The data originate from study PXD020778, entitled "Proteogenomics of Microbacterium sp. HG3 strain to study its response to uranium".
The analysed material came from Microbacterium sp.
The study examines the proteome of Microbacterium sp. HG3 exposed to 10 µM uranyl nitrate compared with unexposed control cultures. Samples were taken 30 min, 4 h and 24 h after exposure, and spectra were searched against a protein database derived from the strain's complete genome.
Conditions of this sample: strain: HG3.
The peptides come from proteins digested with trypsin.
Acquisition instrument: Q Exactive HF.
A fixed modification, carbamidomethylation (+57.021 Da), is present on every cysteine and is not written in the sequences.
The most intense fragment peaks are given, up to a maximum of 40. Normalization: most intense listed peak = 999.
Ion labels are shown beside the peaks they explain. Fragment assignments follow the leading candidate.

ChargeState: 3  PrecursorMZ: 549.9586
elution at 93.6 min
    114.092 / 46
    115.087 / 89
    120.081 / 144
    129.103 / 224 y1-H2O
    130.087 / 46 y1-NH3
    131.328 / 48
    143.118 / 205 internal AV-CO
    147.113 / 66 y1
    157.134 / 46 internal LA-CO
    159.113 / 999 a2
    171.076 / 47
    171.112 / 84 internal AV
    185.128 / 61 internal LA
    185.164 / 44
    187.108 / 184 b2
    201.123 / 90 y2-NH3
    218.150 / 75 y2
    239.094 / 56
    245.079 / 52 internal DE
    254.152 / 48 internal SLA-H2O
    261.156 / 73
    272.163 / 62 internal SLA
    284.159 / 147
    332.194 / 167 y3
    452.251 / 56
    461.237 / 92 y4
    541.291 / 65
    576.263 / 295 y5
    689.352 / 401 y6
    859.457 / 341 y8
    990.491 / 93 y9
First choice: SVTSLAVMGLLDENAK (99%)
Error: -0.6 ppm
Matched intensity: 82%
Backbone bonds with an ion: 9 of 15
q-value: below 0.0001
Neutral mass: 1646.854 Da